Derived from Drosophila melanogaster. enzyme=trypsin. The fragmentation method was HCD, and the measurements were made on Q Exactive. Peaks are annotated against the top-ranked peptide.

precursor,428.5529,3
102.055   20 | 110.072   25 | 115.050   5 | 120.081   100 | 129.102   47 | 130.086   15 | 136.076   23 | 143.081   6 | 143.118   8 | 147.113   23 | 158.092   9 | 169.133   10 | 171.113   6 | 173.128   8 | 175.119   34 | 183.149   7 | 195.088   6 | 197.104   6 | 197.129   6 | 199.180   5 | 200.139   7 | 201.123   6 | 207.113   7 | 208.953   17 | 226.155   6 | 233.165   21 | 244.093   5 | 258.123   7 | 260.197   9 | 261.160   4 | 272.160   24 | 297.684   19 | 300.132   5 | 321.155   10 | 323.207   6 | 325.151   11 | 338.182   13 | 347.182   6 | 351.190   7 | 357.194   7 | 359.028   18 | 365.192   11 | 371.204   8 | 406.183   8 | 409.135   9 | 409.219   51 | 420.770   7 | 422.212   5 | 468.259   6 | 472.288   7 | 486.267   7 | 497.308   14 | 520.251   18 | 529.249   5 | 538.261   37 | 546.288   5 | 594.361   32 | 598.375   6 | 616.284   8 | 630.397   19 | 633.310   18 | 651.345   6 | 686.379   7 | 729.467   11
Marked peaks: 175.119 = y1 +R | 338.182 = y2 +Y | 409.219 = y3 +A | 538.261 = y4 +E | 651.345 = y5 +L | 365.192 = b3 +NIH | 422.212 = b4 +G | 633.310 = b6 +PN | 158.092 = y1-NH3 | 321.155 = y2-NH3 | 520.251 = y4-H2O | 347.182 = b3-H2O | 616.284 = b6-NH3 | 200.139 = a2 | 406.183 = internal HGPN | 102.055 = imm E | 110.072 = imm H | 136.076 = imm Y
Leading candidate: NIHGPNLEAYR - 0.99
Modifications: none
Matched intensity: 35%
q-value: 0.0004
Protein: LD46502p (qkr58E-3, Q95TJ8)
Taxon: Drosophila melanogaster